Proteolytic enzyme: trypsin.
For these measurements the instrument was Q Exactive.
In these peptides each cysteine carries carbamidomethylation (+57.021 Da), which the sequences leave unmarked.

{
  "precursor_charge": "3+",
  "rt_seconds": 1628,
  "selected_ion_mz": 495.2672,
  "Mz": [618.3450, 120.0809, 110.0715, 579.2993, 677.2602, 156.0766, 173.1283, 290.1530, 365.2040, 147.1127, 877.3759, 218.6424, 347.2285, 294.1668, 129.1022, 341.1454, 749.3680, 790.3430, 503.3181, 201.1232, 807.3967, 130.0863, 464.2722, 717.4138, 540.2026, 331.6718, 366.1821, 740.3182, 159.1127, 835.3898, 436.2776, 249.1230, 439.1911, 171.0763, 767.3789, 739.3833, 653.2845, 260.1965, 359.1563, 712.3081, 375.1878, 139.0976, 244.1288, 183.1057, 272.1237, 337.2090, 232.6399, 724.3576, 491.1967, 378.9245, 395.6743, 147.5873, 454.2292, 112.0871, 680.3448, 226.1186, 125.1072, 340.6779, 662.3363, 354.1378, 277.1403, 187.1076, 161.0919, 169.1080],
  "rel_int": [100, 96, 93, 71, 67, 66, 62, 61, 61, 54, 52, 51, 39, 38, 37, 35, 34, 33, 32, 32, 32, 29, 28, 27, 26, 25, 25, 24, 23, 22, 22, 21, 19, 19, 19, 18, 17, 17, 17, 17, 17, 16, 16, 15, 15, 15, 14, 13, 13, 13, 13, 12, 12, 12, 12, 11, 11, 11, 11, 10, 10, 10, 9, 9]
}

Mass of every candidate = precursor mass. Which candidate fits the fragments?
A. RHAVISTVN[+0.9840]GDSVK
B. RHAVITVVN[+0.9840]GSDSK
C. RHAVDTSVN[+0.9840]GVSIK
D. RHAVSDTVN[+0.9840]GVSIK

The answer is RHAVDTSVN[+0.9840]GVSIK, option C.

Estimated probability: 99%
Identified fragments:
immonium H	110.07
immonium R-NH3	112.09
y1-H2O	129.10
y1-NH3	130.09
y1	147.11
b2^2	147.59
internal-SV-CO	159.11
internal-SI-CO	173.13
b3^2	183.11
internal-SV	187.11
internal-SI	201.12
internal-GVS-H2O	226.12
b4^2	232.64
internal-GVS	244.13
y2	260.20
internal-VN[+0.9840]G	272.12
b2-NH3	277.14
b5^2	290.15
b2	294.17
b6-H2O^2	331.67
a3	337.21
b6^2	340.68
y3	347.23
internal-SVN[+0.9840]G	359.16
b3	365.20
b7-H2O^2	375.19
a4	436.28
b4	464.27
y5	503.32
b5	579.30
y6	618.35
b6-H2O	662.34
b6	680.34
y7	717.41
a7	739.38
b7-H2O	749.37
b7	767.38